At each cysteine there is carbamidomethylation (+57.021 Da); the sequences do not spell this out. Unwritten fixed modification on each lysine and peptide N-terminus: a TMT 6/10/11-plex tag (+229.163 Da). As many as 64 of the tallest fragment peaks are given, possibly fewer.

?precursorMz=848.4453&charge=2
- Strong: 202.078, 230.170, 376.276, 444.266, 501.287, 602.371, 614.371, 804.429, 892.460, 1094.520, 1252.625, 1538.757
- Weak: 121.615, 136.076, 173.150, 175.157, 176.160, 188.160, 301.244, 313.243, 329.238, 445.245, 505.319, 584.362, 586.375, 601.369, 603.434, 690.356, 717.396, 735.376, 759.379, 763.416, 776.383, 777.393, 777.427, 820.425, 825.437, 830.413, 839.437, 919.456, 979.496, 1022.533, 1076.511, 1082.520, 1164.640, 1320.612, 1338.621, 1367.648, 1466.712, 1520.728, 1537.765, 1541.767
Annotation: [(376.276, "y1+ +K"), (505.319, "y2+ +E"), (602.371, "y3+ +P"), (717.396, "y4+ +D"), (804.429, "y5+ +S"), (919.456, "y6+ +D"), (1082.520, "y7+ +Y"), (1252.625, "y9+ +GI"), (1367.648, "y10+ +D"), (329.238, "b1+ +V"), (444.266, "b2+ +D"), (501.287, "b3+ +G"), (614.371, "b4+ +I"), (777.427, "b5+ +Y"), (892.460, "b6+ +D"), (979.496, "b7+ +S"), (1094.520, "b8+ +D"), (1320.612, "b10+ +PE"), (584.362, "y3-H2O+"), (1076.511, "b8-H2O+"), (301.244, "a1+"), (586.375, "a4+"), (839.437, "p-H2O++"), (136.076, "immonium Y"), (230.170, "tag ion")]
Sequence: VDGIYDSDPEK
Probability correct: 0.99
Monoisotopic mass: 1694.8769 Da
Mass error: -0.5 ppm
Explained intensity: 82%
Backbone bonds with an ion: 10 of 10
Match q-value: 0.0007

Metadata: Biological source: Chryseobacterium sp. P567. Experimental condition: strain: WX1; material: cells; time: 24 h; medium: doxycycline degradation medium. Enzyme used for proteolysis: trypsin. The spectra come from Orbitrap Exploris 480, and fragmentation was by HCD.